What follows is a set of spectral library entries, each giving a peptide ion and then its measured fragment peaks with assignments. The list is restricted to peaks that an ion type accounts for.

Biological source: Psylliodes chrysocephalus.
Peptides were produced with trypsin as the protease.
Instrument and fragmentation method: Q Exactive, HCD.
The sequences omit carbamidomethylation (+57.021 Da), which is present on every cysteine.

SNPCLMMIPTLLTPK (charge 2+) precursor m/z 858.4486
1417.761 : 10 [y12]
1257.730 : 35 [y11]
1144.647 : 62 [y10]
1013.605 : 48 [y9]
882.565 : 37 [y8]
769.482 : 100 [y7]
757.911 : 38 [y13++]
746.339 : 21 [internal PCLMMI]
686.261 : 9 [b6-NH3]
633.254 : 25 [internal PCLMM]
572.247 : 11 [b5]
555.223 : 12 [b5-NH3]
526.325 : 19 [internal PTLLT]
502.214 : 31 [internal PCLM]
459.163 : 9 [b4]
442.138 : 17 [b4-NH3]
425.275 : 11 [internal IPTL]
405.162 : 8 [internal CLM]
371.174 : 67 [internal PCL]
345.213 : 34 [y3]
312.192 : 7 [internal IPT]
299.135 : 9 [b3]
274.122 : 9 [internal CL]
258.090 : 90 [internal PC]
244.165 : 47 [y2]
230.096 : 35 [internal PC-CO]
226.155 : 7 [y2-H2O]
211.144 : 7 [internal IP]
202.082 : 27 [b2]
147.113 : 11 [y1]
129.102 : 14 [y1-H2O]
Reliability: 99%

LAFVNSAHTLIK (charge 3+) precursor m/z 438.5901
982.559 : 13 [y9]
883.500 : 55 [y8]
866.471 : 4 [y8-NH3]
865.485 : 5 [y8-H2O]
769.457 : 22 [y7]
682.422 : 11 [y6]
611.384 : 14 [y5]
565.320 : 11 [y10++]
556.311 : 17 [y10-H2O++]
491.787 : 18 [y9++]
483.276 : 4 [y9-NH3++]
474.328 : 10 [y4]
462.238 : 4 [b9-H2O++]
442.253 : 20 [y8++]
433.739 : 9 [y8-NH3++]
318.180 : 4 [internal AFV]
260.196 : 12 [y2]
247.143 : 16 [internal FV]
219.149 : 82 [internal FV-CO]
219.113 : 35 [internal AF]
215.139 : 38 [internal TL]
214.118 : 5 [internal VN]
197.129 : 4 [internal TL-H2O]
191.117 : 33 [internal AF-CO]
187.144 : 76 [y3++]
185.128 : 43 [b2]
157.133 : 76 [a2]
147.113 : 36 [y1]
130.086 : 20 [y1-NH3]
129.102 : 20 [y1-H2O]
120.081 : 100 [imm(F)]
110.071 : 4 [imm(H)]
Reliability: 99%

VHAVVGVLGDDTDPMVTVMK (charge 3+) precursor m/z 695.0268
1308.574 : 17 [y12]
1136.526 : 9 [y10]
983.486 : 14 [y19-H2O++]
920.458 : 28 [y8]
805.431 : 96 [y7]
775.484 : 21 [b8]
708.376 : 12 [y6]
662.398 : 100 [b7]
634.403 : 16 [a7]
577.339 : 14 [y5]
563.330 : 68 [b6]
528.282 : 9 [internal PMVTV]
506.308 : 22 [b5]
478.267 : 33 [y4]
407.240 : 31 [b4]
403.218 : 37 [y7++]
401.165 : 12 [internal LGDD]
377.222 : 10 [y3]
328.167 : 10 [internal PMV]
308.172 : 35 [b3]
288.083 : 12 [internal GDD]
286.139 : 29 [internal LGD]
278.153 : 21 [y2]
237.135 : 25 [b2]
201.123 : 14 [internal VT]
147.113 : 21 [y1]
Reliability: 99%